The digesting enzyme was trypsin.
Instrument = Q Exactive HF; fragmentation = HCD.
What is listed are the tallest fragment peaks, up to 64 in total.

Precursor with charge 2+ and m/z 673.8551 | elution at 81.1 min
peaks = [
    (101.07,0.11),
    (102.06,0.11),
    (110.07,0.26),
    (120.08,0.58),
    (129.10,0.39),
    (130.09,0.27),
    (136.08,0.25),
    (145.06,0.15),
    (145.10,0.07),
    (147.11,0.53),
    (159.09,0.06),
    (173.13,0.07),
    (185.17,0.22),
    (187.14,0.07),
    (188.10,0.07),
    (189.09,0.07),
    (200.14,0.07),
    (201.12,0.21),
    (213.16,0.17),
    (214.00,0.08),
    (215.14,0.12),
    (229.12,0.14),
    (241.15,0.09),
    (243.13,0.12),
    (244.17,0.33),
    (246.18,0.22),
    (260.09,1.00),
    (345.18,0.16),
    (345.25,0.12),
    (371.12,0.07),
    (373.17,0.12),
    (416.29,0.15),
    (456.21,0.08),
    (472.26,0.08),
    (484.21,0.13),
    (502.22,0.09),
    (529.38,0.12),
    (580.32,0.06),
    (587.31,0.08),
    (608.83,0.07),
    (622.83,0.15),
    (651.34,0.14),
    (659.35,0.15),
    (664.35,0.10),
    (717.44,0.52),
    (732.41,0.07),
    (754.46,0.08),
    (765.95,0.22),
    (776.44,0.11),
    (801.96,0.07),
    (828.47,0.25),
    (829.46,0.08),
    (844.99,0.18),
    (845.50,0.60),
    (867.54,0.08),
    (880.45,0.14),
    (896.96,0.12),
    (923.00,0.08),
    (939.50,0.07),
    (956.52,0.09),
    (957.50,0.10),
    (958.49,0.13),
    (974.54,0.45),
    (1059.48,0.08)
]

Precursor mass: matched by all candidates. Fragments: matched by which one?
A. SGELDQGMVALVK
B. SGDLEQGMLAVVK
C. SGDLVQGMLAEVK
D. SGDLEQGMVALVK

B fits best. Ion matches (b and y): 7 for A, 12 for B, 6 for C and 10 for D.

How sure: high, 99%
Assignments: 101.07 Imm-Q; 102.06 Imm-E; 129.10 y1-H2O; 130.09 y1-NH3; 145.06 b2; 147.11 y1; 201.12 int(DL-CO); 215.14 int(LE-CO); 229.12 int(DL); 243.13 int(LE); 246.18 y2; 260.09 b3; 345.18 a4; 345.25 y3; 373.17 b4; 416.29 y4; 502.22 b5; 529.38 y5; 717.44 y7; 828.47 y8-NH3; 845.50 y8; 956.52 y9-H2O; 957.50 y9-NH3; 974.54 y9